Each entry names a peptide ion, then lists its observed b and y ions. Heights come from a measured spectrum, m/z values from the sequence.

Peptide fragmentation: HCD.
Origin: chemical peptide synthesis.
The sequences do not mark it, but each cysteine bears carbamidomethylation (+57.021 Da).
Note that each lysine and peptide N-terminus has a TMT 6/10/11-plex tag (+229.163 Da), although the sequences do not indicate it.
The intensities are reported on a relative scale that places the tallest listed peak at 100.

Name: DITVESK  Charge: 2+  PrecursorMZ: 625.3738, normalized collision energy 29
(345.197 100.0) [b1]  (376.276 33.0) [y1]  (458.281 70.0) [b2]  (463.308 83.0) [y2]  (559.329 53.0) [b3]
(592.350 75.0) [y3]  (658.397 46.0) [b4]  (691.419 43.0) [y4]  (787.440 76.0) [b5]  (792.466 96.0) [y5]
(874.472 10.0) [b6]  (905.551 69.0) [y6]

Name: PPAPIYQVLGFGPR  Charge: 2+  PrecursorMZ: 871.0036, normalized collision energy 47
(175.119 32.1) [y1]  (272.172 19.8) [y2]  (327.223 25.9) [b1]  (329.193 28.4) [y3]  (424.276 12.3) [b2]
(495.313 100.0) [b3]  (533.283 30.9) [y5]  (592.366 9.9) [b4]  (646.367 17.3) [y6]  (705.450 70.4) [b5]
(745.436 16.1) [y7]  (868.513 25.9) [b6]  (873.494 9.9) [y8]  (996.572 27.1) [b7]  (1036.557 16.1) [y9]
(1095.640 7.4) [b8]  (1149.641 4.9) [y10]  (1246.694 24.7) [y11]  (1317.731 4.9) [y12]  (1414.784 25.9) [y13]

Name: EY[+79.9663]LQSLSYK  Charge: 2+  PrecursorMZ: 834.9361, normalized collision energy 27
(359.213 33.0) [b1]  (376.276 92.0) [y1]  (539.339 58.0) [y2]  (602.242 33.0) [b2]  (626.371 100.0) [y3]
(715.327 41.0) [b3]  (739.455 33.0) [y4]  (843.385 53.0) [b4]  (930.417 17.0) [b5]  (954.546 42.0) [y6]
(1043.501 33.0) [b6]  (1067.630 22.0) [y7]  (1130.533 11.0) [b7]  (1293.597 18.0) [b8]  (1310.660 27.0) [y8]

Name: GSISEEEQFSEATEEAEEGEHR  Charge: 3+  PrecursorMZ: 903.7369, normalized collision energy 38
(175.119 53.0) [y1]  (287.192 7.0) [b1]  (312.178 46.0) [y2]  (374.224 12.0) [b2]  (487.308 46.0) [b3]
(498.242 39.0) [y4]  (574.340 39.0) [b4]  (627.284 29.0) [y5]  (703.382 96.0) [b5]  (756.327 26.0) [y6]
(827.364 47.0) [y7]  (832.425 100.0) [b6]  (956.407 33.0) [y8]  (961.468 77.0) [b7]  (1085.449 22.0) [y9]
(1089.526 61.0) [b8]  (1186.497 34.0) [y10]  (1236.595 7.0) [b9]  (1257.534 26.0) [y11]  (1386.577 13.0) [y12]
(1473.609 17.0) [y13]

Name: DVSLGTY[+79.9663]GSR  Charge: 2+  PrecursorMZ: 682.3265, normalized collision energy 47
(175.119 53.0) [y1]  (262.151 10.0) [y2]  (319.172 10.0) [y3]  (345.197 100.0) [b1]  (444.266 26.0) [b2]
(531.298 39.0) [b3]  (562.202 4.0) [y4]  (644.382 10.0) [b4]  (663.250 2.0) [y5]  (701.403 16.0) [b5]
(720.271 8.0) [y6]  (802.451 5.0) [b6]  (833.355 3.0) [y7]  (920.387 3.0) [y8]  (1019.456 5.0) [y9]